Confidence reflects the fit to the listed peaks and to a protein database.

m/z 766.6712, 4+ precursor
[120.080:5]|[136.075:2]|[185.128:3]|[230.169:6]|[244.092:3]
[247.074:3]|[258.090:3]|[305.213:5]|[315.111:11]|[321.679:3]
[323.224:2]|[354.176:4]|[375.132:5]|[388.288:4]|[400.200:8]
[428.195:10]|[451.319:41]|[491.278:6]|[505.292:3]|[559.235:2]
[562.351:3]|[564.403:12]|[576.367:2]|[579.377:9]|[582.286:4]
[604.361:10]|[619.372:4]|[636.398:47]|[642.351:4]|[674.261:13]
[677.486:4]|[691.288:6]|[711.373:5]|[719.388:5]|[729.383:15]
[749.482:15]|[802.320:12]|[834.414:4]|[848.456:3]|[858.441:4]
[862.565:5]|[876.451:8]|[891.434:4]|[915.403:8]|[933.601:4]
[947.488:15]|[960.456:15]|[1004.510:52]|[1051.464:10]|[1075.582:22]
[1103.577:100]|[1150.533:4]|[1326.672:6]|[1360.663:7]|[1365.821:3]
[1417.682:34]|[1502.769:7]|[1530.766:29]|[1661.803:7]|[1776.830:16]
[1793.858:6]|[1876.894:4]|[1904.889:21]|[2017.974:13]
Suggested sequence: [TMTpro]-AEHSFAGVPC[Carbamidomethyl]GIMDQLIALLGQK[TMTpro] - secure
Mods: a TMTpro tag on the N-terminus, carbamidomethylation on C10 and a TMTpro tag on K23 | Formula: C124[13C]14H225N31[15N]4O38S2 | Calculated mass: 3062.6542 Da | Species: Mus musculus
Ions assigned:
mz,ion
451.319,y1
579.377,y2
636.398,y3
749.482,y4
862.565,y5
933.601,y6
505.292,b2
642.351,b3
321.679,b3^2
729.383,b4
876.451,b5
947.488,b6
1004.510,b7
1103.577,b8
1360.663,b10
1417.682,b11
1530.766,b12
1661.803,b13
1776.830,b14
1904.889,b15
2017.974,b16
562.351,y2-NH3
619.372,y3-NH3
711.373,b4-H2O
858.441,b5-H2O
848.456,a5
1075.582,a8
1502.769,a12
1876.894,a15
185.128,internal IA
244.092,internal DQ
247.074,internal MD
258.090,internal PC[Carbamidomethyl]
315.111,internal PC[Carbamidomethyl]G
375.132,internal MDQ
428.195,internal PC[Carbamidomethyl]GI
559.235,internal PC[Carbamidomethyl]GIM
674.261,internal PC[Carbamidomethyl]GIMD
120.080,Imm-F
305.213,cleaved tag

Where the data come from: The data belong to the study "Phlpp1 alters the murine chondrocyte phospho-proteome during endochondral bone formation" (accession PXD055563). Species: Mus musculus. Sample details: material: chondrocytes; extract: total protein (unenriched); fraction: 12. Digested with trypsin. Data were collected on Orbitrap Fusion Lumos.